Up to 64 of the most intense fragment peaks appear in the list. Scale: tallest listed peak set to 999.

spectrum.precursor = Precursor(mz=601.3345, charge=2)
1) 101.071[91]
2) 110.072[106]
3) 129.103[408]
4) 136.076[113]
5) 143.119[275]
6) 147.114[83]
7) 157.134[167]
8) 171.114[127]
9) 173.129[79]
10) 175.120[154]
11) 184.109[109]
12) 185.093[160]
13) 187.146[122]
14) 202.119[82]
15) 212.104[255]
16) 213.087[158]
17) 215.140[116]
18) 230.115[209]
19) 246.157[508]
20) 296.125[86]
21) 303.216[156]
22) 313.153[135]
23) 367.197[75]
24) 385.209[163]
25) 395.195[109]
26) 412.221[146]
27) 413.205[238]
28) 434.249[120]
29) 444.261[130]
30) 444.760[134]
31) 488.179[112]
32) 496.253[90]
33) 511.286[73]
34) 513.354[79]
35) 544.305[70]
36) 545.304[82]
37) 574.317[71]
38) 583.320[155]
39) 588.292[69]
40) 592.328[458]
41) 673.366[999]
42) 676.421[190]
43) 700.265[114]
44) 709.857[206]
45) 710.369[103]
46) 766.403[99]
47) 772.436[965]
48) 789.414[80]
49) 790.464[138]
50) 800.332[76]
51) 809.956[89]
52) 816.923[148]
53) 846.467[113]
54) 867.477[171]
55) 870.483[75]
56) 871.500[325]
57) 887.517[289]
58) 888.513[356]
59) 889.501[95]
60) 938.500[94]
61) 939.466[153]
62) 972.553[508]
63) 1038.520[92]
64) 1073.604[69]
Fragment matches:
175.120 → y1 +R
246.157 → y2 +A
545.304 → y5 +ALD
673.366 → y7 +AG
772.436 → y8 +V
871.500 → y9 +V
972.553 → y10 +T
1073.604 → y11 +T
230.115 → b2 +QT
212.104 → b2-18
213.087 → b2-17
313.153 → b3-18
412.221 → b4-18
413.205 → b4-17
511.286 → b5-18
938.500 → b10-18
101.071 → a1
202.119 → a2
592.328 → precursor-18^2
143.119 → int. VA-28
171.114 → int. VA
Proposed sequence: QTTVVAGALDAR
Match confidence: very strong
Elemental formula: C50H88N16O18 | Calculated mass: 1200.6463 Da | Matched intensity: 51% | Protein match: Acylneuraminate cytidylyltransferase (C3Y92_20350, A0A4P6HR43) | Precursor neutral mass: 1200.654 Da | Residues the ladder does not order: A6-G7, A8-D10

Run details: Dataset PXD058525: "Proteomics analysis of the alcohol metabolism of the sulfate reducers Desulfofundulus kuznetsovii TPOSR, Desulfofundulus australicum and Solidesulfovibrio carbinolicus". The sample: material: cells; genotype: wild type; treatment: electron donor: methanol; dose: 20 mM; medium: sulfate basal medium with cobalt and vitamin B12; time: mid-exponential phase. Proteolysis: trypsin. How were the spectra acquired? On Orbitrap Exploris 480, using HCD.